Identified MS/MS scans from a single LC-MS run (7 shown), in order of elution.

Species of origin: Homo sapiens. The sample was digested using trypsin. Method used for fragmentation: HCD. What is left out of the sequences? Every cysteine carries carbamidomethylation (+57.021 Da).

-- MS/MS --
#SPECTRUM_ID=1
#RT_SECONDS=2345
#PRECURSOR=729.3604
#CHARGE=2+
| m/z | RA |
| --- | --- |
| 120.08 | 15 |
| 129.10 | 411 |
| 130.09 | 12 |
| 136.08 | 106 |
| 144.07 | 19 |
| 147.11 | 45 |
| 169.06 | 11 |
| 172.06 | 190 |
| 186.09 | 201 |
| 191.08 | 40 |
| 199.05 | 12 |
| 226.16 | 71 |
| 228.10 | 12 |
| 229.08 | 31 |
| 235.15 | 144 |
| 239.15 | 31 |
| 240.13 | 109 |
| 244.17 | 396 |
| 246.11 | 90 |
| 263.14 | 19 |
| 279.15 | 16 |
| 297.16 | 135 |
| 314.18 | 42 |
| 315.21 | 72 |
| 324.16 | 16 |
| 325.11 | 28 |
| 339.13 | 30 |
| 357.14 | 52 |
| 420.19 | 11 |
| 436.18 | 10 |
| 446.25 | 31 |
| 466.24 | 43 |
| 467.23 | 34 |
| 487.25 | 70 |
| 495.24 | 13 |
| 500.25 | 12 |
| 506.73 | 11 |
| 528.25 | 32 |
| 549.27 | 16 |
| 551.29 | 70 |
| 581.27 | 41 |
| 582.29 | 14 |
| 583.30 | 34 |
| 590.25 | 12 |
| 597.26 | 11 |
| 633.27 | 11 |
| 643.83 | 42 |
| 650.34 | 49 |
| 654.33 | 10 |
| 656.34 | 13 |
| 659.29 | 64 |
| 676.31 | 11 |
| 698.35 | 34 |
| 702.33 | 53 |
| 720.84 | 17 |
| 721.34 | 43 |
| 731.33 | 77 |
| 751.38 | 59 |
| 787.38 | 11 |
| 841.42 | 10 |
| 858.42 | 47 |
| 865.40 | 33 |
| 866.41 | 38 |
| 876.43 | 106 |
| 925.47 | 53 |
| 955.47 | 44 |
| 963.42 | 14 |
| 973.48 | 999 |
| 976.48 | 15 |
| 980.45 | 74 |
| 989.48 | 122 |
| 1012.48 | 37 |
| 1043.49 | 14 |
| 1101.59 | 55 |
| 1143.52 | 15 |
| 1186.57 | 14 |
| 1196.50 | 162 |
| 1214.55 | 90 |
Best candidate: (ac)-EGQKPPEGFMAPK
Confidence: high, 99%
Molecular formula: C65H100N16O20S; Monoisotopic mass: 1456.7021 Da
Marked peaks:
immonium F	120.08
y1-H2O	129.10
y1-NH3	130.09
a1	144.07
y1	147.11
b1	172.06
int GQ	186.09
y2-H2O	226.16
b2	229.08
y2	244.17
int GQK	314.18
y3	315.21
int PPE	324.16
b3-H2O	339.13
b3	357.14
y4	446.25
b4-H2O	467.23
y9^2	487.25
b9^2	506.73
int PPEGF	528.25
y10^2	551.29
b5	582.29
int PEGFMA	633.27
y12^2	643.83
y6	650.34
int PPEGFM	659.29
precursor-NH3^2	720.84
y8-H2O	858.42
b8	865.40
y8	876.43
y9-H2O	955.47
y9	973.48
b9	1012.48
y10	1101.59
b10	1143.52
b11	1214.55

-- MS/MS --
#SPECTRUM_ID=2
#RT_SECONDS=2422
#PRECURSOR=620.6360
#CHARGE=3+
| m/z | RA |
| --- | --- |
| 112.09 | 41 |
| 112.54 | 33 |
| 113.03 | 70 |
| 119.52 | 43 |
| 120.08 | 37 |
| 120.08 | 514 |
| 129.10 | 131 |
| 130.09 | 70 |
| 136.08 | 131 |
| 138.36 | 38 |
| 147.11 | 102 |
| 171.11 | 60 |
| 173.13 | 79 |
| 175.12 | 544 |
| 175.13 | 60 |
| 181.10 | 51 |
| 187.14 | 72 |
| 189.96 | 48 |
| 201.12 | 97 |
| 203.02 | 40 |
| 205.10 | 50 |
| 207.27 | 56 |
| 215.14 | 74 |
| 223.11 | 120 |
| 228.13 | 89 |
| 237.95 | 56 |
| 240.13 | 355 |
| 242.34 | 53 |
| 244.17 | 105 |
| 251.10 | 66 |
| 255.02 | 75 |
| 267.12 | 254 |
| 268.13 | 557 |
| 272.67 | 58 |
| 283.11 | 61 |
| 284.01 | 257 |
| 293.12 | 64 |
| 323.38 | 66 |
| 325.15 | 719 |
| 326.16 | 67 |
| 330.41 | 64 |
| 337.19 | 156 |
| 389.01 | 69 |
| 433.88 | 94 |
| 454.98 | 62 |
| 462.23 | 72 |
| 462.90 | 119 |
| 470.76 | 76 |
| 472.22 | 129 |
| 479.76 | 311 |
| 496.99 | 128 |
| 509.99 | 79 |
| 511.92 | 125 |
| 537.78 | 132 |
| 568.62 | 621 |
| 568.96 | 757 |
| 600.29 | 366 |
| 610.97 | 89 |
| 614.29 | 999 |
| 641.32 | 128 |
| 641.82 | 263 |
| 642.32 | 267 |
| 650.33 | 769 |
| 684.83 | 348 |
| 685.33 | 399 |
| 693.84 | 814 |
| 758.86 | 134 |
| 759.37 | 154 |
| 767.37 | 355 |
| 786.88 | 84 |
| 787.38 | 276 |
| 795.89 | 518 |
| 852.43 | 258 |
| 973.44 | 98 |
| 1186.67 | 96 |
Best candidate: (ac)-NLGFSPEDREENVRR
Confidence: fairly high, 90%
Molecular formula: C77H122N26O28; Monoisotopic mass: 1858.8922 Da
Marked peaks:
immonium R-NH3	112.09
immonium F	120.08
int LG	171.11
y1	175.12
int GF	205.10
y4^2	272.67
y5^2	337.19
y7-H2O^2	470.76
y7^2	479.76
y12^3	511.92
y14^3	568.62
y14^3+i	568.96
y10-H2O^2	641.32
y10^2	650.33
y11-H2O^2	684.83
y11-NH3^2	685.33
y11^2	693.84
y12-NH3^2	758.86
y12-NH3^2+i	759.37
y12^2	767.37
y13-H2O^2	786.88
y13-NH3^2	787.38
y13^2	795.89
y14^2	852.43

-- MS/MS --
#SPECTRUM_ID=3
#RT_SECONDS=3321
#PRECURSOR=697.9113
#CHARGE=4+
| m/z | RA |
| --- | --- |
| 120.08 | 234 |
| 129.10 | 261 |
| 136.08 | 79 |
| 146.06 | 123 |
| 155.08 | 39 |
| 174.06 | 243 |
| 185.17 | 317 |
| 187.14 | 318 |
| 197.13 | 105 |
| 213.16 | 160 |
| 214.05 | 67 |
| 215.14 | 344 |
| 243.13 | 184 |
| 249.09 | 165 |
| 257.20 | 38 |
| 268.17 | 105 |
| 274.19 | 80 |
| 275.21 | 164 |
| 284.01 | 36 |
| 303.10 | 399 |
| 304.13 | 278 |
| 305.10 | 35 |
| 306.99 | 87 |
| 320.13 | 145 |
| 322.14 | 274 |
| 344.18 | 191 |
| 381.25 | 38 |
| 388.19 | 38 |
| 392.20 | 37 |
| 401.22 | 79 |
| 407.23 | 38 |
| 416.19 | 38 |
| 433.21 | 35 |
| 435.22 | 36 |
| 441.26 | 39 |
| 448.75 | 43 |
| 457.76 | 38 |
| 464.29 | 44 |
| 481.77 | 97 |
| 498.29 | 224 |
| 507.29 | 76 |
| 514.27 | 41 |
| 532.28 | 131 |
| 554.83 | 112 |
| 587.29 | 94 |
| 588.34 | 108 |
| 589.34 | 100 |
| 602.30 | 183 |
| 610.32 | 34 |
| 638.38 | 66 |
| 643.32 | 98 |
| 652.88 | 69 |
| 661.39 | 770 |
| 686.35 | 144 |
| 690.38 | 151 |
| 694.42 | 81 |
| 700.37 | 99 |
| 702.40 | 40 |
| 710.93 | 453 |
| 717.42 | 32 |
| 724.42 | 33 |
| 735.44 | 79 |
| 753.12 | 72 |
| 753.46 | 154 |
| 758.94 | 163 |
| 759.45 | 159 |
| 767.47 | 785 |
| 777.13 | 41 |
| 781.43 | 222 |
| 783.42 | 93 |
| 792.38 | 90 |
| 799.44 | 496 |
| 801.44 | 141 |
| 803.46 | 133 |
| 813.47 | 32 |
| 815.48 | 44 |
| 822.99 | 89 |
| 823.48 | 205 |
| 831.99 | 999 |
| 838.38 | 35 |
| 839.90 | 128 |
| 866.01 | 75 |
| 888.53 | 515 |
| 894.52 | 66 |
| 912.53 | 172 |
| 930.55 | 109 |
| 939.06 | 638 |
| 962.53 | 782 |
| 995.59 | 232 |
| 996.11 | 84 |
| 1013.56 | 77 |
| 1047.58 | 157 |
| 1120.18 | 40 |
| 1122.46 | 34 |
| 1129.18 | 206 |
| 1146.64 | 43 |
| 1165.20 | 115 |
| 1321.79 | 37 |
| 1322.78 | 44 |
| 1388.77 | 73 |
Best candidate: VLTM(ox)APGLITLEIVPFRVAAYNKKK
Confidence: fairly high, 90%
Molecular formula: C130H218N32O33S; Monoisotopic mass: 2787.6085 Da
Marked peaks:
immonium F	120.08
y1-H2O	129.10
immonium Y	136.08
int PG	155.08
a2	185.17
int LT-CO	187.14
int VP	197.13
b2	213.16
int LT	215.14
int LE	243.13
int TM(ox)	249.09
y2-H2O	257.20
int PGL	268.17
y2	275.21
int TM(ox)A	320.13
int TLE	344.18
int PGLI	381.25
int LTM(ox)A	433.21
y11^3	441.26
b5-H2O	514.27
b5	532.28
y11-NH3^2	652.88
y11^2	661.39
b7	686.35
y12^2	710.93
b8-CH4SO	735.44
y20^3	753.12
y20^3+i	753.46
y13^2	767.47
b8-H2O	781.43
b8	799.44
y14-H2O^2	822.99
y14-NH3^2	823.48
y14^2	831.99
y15^2	888.53
b9-H2O	894.52
b9	912.53
y16-NH3^2	930.55
y16^2	939.06
y20-H2O^2	1120.18
y20^2	1129.18
y11	1321.79
y11+i	1322.78

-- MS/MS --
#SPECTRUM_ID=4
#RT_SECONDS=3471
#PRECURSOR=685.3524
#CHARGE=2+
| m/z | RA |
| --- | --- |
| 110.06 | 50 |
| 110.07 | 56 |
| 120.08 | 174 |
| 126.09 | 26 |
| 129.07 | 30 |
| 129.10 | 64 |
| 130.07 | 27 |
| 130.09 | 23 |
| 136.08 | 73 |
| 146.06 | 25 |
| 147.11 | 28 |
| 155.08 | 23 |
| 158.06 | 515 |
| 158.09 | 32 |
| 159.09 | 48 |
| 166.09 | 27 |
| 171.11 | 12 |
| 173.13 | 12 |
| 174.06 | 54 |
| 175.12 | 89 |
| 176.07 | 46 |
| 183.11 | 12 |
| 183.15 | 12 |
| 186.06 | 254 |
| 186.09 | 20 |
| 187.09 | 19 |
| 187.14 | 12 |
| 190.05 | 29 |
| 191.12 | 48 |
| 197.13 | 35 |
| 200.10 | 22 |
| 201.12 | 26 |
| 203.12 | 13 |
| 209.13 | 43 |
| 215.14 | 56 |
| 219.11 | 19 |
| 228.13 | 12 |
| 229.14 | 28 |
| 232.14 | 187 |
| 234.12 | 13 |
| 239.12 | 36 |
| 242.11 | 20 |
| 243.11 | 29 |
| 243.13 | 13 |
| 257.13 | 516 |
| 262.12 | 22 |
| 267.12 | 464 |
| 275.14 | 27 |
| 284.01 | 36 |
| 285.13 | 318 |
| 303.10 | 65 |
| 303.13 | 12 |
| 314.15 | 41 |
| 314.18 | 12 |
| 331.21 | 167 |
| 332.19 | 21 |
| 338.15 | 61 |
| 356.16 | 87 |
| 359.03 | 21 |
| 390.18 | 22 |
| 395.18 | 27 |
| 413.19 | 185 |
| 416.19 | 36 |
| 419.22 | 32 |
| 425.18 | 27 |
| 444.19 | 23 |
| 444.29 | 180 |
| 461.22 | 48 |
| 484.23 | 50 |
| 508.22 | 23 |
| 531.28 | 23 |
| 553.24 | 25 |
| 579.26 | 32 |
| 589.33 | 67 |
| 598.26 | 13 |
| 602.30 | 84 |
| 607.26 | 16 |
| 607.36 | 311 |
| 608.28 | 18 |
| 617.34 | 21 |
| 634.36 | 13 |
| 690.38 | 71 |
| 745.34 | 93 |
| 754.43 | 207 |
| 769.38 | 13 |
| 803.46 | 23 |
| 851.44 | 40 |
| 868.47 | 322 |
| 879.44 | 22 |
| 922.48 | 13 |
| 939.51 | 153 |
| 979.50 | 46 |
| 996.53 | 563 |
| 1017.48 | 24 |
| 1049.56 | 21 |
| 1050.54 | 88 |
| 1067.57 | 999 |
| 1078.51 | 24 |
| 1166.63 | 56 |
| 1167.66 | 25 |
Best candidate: (ac)-M(ox)IAGANFYIVGR
Confidence: high, 99%
Molecular formula: C62H96N16O17S; Monoisotopic mass: 1368.6860 Da
Marked peaks:
immonium F	120.08
int AG	129.07
immonium Y	136.08
y1-NH3	158.09
y1	175.12
int AN	186.09
b1	190.05
int AGA	200.10
y2	232.14
int NF-CO	234.12
int GAN	243.11
int NF	262.12
a2	275.14
b2-H2O	285.13
b2	303.13
int AGAN	314.15
y3-NH3	314.18
y3	331.21
b3-H2O	356.16
int GANF	390.18
b4-H2O	413.19
int NFY	425.18
y4	444.29
b5-H2O	484.23
b6-H2O	598.26
y5	607.36
b7-H2O	745.34
y6	754.43
y7-NH3	851.44
y7	868.47
y8-NH3	922.48
y8	939.51
y9-NH3	979.50
y9	996.53
y10-NH3	1050.54
y10	1067.57

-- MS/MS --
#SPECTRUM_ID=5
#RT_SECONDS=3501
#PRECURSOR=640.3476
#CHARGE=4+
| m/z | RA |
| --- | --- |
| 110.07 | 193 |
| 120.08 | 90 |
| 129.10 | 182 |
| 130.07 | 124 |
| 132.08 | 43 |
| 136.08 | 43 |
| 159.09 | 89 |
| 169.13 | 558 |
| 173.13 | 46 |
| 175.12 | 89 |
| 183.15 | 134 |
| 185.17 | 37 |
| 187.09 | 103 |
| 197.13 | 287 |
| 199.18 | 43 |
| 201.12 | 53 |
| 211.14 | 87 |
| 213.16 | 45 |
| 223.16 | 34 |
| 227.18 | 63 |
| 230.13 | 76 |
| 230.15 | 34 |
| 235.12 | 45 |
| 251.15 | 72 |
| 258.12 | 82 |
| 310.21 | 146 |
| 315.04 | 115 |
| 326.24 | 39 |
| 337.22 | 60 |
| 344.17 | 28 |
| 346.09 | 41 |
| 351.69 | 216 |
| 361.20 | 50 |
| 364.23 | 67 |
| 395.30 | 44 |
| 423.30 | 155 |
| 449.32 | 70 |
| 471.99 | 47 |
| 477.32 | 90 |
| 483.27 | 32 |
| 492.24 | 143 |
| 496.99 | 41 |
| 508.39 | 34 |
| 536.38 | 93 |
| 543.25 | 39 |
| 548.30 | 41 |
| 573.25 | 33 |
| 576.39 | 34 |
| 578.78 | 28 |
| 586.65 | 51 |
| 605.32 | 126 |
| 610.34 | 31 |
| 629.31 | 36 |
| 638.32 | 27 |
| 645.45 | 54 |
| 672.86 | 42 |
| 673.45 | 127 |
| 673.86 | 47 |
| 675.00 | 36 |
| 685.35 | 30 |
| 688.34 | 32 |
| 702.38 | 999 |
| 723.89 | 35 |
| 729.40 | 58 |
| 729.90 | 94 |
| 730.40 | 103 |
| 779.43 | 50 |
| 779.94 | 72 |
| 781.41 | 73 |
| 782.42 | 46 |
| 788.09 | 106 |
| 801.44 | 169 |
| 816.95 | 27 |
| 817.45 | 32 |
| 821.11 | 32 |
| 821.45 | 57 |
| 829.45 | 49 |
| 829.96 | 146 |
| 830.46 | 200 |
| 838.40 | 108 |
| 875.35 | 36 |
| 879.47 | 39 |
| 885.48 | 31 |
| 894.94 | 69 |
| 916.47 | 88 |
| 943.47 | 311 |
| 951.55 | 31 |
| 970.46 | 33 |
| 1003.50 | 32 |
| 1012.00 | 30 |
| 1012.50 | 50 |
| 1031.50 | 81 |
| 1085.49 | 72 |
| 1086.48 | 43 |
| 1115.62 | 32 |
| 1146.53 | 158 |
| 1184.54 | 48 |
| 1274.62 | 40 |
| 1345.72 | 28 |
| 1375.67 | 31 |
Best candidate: PVLLLHPLGGWTKDDDVPLMWR
Confidence: high, 99%
Molecular formula: C120H184N30O30S; Monoisotopic mass: 2557.3515 Da
Marked peaks:
immonium H	110.07
immonium W	159.09
a2	169.13
y1	175.12
int PL-CO	183.15
int VL-CO	185.17
b2	197.13
int LL-CO	199.18
int PL	211.14
int VL	213.16
int LH-CO	223.16
int LL	227.18
int TK	230.15
int HP	235.12
int LH	251.15
b3	310.21
int VLL	326.24
b6^2	337.22
y2-NH3	344.17
int DDD	346.09
y5^2	351.69
y2	361.20
int LLH	364.23
a4	395.30
b4	423.30
int LLLH	477.32
y3	492.24
a5	508.39
b5	536.38
b15^3	548.30
b16^3	586.65
y4	605.32
y16^3	629.31
y17^3	675.00
y5-NH3	685.35
y11^2	688.34
y5	702.38
y20^3	788.09
y6	801.44
y21^3	821.11
y21^3+i	821.45
y14^2	838.40
b16^2	879.47
y15^2	894.94
y7	916.47
y16^2	943.47
y17^2	1012.00
y17^2+i	1012.50
y8	1031.50
y9	1146.53
y10	1274.62
y11	1375.67

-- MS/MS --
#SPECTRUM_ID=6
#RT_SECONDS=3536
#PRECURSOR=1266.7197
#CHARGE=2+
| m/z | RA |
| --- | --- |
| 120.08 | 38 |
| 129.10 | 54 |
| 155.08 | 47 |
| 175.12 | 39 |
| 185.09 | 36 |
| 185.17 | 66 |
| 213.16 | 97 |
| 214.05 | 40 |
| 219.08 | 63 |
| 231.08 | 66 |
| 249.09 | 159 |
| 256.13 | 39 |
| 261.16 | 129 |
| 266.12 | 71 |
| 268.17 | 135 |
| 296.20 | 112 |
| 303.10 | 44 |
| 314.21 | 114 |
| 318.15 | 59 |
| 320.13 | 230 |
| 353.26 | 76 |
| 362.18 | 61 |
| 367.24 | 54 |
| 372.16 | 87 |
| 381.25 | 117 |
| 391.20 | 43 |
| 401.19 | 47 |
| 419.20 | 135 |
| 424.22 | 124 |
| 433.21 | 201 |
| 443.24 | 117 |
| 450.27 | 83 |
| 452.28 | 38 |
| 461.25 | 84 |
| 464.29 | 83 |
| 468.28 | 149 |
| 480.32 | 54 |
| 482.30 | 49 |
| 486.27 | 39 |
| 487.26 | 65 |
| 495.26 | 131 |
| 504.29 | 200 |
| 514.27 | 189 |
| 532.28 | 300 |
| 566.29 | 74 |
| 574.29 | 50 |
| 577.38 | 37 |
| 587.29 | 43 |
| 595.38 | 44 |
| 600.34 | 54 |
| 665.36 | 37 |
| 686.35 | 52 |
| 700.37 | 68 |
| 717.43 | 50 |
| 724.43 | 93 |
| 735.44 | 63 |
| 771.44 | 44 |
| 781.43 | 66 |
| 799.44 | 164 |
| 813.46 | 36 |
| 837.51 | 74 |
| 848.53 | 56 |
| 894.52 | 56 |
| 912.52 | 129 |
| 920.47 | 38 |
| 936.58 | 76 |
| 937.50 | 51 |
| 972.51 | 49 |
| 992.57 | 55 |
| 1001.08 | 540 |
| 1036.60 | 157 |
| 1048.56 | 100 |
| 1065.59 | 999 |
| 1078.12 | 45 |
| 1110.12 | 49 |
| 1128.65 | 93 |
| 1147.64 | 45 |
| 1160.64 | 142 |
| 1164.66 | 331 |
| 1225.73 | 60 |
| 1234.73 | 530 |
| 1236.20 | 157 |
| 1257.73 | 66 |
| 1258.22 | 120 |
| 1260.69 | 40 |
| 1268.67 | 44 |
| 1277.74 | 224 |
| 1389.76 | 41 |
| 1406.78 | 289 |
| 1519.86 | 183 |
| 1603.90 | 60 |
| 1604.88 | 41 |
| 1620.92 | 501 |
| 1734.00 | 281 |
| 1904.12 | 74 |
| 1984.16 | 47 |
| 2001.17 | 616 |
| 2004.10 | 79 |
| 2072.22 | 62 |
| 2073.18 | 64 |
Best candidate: VLTM(ox)APGLITLEIVPFRVAAYNK
Confidence: high, 99%
Molecular formula: C118H194N28O31S; Monoisotopic mass: 2531.4186 Da
Marked peaks:
immonium F	120.08
y1-H2O	129.10
int PG	155.08
a2	185.17
b2	213.16
int M(ox)A	219.08
int TM(ox)-H2O	231.08
int TM(ox)	249.09
y2	261.16
int PGL	268.17
b3-H2O	296.20
b3	314.21
int TM(ox)A	320.13
int LTM(ox)	362.18
int PGLI	381.25
y3	424.22
int LTM(ox)A	433.21
b4-H2O	443.24
b5-CH4SO	468.28
int PGLIT	482.30
y4	495.26
a5	504.29
b5-H2O	514.27
b5	532.28
y5	566.29
int PGLITL	595.38
y6	665.36
b7	686.35
b8-CH4SO	735.44
a8	771.44
b8-H2O	781.43
b8	799.44
b9-CH4SO	848.53
b9-H2O	894.52
b9	912.52
y18-NH3^2	992.57
y18^2	1001.08
y19^2	1036.60
y9-NH3	1048.56
y9	1065.59
y20-CH4SO^2	1078.12
y20^2	1110.12
y21-CH4SO^2	1128.65
y10-NH3	1147.64
y21^2	1160.64
y10	1164.66
precursor-CH4SO^2	1234.73
precursor-H2O^2	1257.73
precursor-H2O^2+i	1258.22
y11	1277.74
y12-NH3	1389.76
y12	1406.78
y13	1519.86
y14-NH3	1603.90
y14	1620.92
y15	1734.00
y17	1904.12
y18	2001.17

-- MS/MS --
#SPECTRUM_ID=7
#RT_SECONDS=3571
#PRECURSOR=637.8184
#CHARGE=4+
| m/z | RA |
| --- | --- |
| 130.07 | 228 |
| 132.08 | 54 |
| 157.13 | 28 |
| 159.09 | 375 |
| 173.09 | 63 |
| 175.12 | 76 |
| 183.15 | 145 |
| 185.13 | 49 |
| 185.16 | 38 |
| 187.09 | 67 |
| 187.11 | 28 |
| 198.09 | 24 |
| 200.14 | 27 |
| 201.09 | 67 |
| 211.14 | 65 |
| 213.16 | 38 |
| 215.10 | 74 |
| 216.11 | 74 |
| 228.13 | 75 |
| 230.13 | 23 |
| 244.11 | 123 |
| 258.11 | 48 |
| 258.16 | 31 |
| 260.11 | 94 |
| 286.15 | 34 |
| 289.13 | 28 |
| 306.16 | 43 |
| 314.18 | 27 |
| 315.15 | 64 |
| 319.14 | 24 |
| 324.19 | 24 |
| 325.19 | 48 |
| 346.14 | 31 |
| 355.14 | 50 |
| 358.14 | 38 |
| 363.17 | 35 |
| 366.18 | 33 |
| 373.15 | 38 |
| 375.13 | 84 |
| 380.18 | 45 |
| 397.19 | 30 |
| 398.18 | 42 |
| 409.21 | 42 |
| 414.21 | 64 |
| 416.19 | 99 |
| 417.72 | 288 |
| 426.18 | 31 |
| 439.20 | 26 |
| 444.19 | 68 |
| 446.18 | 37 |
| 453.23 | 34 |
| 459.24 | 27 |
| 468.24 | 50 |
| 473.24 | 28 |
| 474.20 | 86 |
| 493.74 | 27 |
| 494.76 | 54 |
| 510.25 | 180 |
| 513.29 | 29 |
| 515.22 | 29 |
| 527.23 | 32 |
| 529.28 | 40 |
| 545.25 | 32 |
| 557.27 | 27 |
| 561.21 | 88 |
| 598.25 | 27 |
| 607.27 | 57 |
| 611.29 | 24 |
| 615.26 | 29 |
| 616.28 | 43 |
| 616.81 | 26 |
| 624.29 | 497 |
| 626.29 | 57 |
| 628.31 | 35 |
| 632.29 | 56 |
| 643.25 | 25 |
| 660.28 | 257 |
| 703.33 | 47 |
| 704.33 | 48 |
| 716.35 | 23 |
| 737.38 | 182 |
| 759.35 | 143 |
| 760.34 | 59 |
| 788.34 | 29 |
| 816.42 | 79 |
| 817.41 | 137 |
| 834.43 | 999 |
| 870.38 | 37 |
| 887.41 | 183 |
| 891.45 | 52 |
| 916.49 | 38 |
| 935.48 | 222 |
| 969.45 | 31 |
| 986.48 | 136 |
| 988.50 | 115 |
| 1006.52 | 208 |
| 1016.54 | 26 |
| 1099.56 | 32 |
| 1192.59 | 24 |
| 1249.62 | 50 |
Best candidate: VDMQWVQVLAEGWATPLNGFMR
Confidence: high, 99%
Molecular formula: C116H174N30O31S2; Monoisotopic mass: 2547.2403 Da
Marked peaks:
int LA-CO	157.13
immonium W	159.09
int AT	173.09
y1	175.12
int PL-CO	183.15
int LA	185.13
int VL-CO	185.16
a2	187.11
int VQ-CO	200.14
int AE	201.09
int PL	211.14
int VL	213.16
b2	215.10
int GW-CO	216.11
int VQ	228.13
int GW	244.11
int AEG	258.11
int WV-CO	258.16
int MQ	260.11
int WV	286.15
y2-NH3	289.13
y2	306.16
int QW	315.15
int NGF	319.14
int PLN	325.19
b3	346.14
int EGW-H2O	355.14
int EGW	373.15
int DMQ	375.13
y7-NH3^2	409.21
int QWV	414.21
int GWAT	416.19
y7^2	417.72
int MQW	446.18
y3	453.23
y8-H2O^2	459.24
y8^2	468.24
b4	474.20
y9-H2O^2	494.76
y4	510.25
int DMQW	561.21
y5-NH3	607.27
y5	624.29
a5	632.29
b5-NH3	643.25
b5	660.28
y13-H2O^2	716.35
y6	737.38
b6	759.35
y7	834.43
b7-NH3	870.38
b7	887.41
y8	935.48
b8-NH3	969.45
b8	986.48
y9-H2O	988.50
y9	1006.52
b9	1099.56
y10	1192.59
y11	1249.62